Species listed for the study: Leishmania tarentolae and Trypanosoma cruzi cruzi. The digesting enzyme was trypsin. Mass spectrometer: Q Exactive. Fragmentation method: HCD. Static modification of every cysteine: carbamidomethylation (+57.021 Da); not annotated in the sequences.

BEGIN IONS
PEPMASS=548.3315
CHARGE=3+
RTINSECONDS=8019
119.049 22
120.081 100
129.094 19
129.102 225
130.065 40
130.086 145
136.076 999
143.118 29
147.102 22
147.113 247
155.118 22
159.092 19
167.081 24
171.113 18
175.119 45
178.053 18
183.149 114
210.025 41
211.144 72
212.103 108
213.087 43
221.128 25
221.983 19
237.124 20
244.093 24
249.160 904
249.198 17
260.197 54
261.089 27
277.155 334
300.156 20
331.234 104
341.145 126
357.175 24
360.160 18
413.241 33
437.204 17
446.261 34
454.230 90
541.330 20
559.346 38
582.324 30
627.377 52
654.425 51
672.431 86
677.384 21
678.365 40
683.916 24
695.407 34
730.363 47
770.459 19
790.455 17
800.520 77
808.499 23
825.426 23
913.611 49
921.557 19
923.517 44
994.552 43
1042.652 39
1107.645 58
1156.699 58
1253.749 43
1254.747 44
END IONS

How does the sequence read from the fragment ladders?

The precursor's neutral mass is 1641.973 Da, given m/z 548.3315 and charge 3+.

For the y series, read from the C-terminus and start from water plus a proton (19.018):
y1 147.113: +128.095 = K
y2 260.197: +113.084 = L/I
y3 331.234: +71.037 = A
y4 446.261: +115.027 = D
y5 559.346: +113.085 = L/I
y6 672.431: +113.085 = L/I
y7 800.520: +128.089 = K
y8 913.611: +113.091 = L/I
y9 1042.652: +129.041 = E
y10 1156.699: +114.047 = N
y11 1253.749: +97.050 = P
Remaining mass between the last y ion and MH+: 389.23 = an unresolved gap

Together the steps give [389.23 Da]PNELKLLDALK, with each open stretch written as its mass. L stands for leucine or isoleucine, which have the same mass.

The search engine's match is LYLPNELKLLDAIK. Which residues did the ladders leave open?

389.23 Da is LYL, whose residues add up to 389.231.
Peptide mass: 1641.971 Da (calculated).

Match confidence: secure
Ion assignments: imm Y (136.08), a2 (249.16), b2 (277.16), y1 (147.11), y1-H2O (129.10), y1-NH3 (130.09), internal-PNE (341.15), internal-LP-CO (183.15), internal-PN (212.10), y3 (331.23), internal-LPNE (454.23), y6 (672.43), y7 (800.52), internal-LP (211.14), y10 (1156.70), y2 (260.20), y11++ (627.38), y6-H2O (654.43), y8 (913.61), y11 13C (1254.75), y11 (1253.75), y9 (1042.65), y5 (559.35), y4 (446.26), internal-PNELKL (695.41), internal-LLDA (413.24), internal-PNELK (582.32), y12++ (683.92), internal-NEL (357.18), internal-NE (244.09), y5-H2O (541.33), internal-LDA (300.16)